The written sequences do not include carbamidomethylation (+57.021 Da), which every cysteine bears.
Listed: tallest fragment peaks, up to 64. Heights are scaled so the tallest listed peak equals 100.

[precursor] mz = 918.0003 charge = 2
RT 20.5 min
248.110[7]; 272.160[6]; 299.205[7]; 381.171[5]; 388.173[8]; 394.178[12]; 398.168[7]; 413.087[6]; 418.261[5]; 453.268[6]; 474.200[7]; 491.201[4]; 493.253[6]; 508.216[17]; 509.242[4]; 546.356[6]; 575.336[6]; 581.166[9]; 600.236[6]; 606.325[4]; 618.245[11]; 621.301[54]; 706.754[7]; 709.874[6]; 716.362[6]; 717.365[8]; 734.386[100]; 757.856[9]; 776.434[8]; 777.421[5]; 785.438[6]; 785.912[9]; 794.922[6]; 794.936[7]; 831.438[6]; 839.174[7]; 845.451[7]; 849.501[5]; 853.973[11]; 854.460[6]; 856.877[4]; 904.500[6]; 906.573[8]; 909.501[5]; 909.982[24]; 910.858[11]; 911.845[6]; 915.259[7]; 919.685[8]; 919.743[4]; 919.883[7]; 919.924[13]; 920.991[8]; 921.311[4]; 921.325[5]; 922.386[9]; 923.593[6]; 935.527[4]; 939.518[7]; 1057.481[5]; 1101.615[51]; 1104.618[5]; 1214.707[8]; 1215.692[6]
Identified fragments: 418.261 = y4+; 546.356 = y5+; 1101.615 = y12+; 1214.707 = y13+; 785.438 = y16++; 853.973 = y17++; 394.178 = b4+; 508.216 = b5+; 621.301 = b6+; 734.386 = b7+; 831.438 = b8+; 776.434 = y16-H2O++; 845.451 = y17-NH3++; 248.110 = b3-H2O+; 491.201 = b5-NH3+; 717.365 = b7-NH3+; 785.912 = b17-NH3++; 272.160 = AVT internal; 299.205 = KAV internal
Likeliest peptide: GAHQNIIPASTGAAKAVTK, probability 0.99
Precursor error: -10.9 ppm; Explained intensity: 52%; Bond coverage: 9 of 18; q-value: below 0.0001; Observed mass: 1833.986 Da; Order not fixed by the main ion series: G1-A2, A9-A14, A16-K19

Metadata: The sample: organism: Macaca fascicularis; material: sperm. For digestion, trypsin was used. Measured on timsTOF Pro.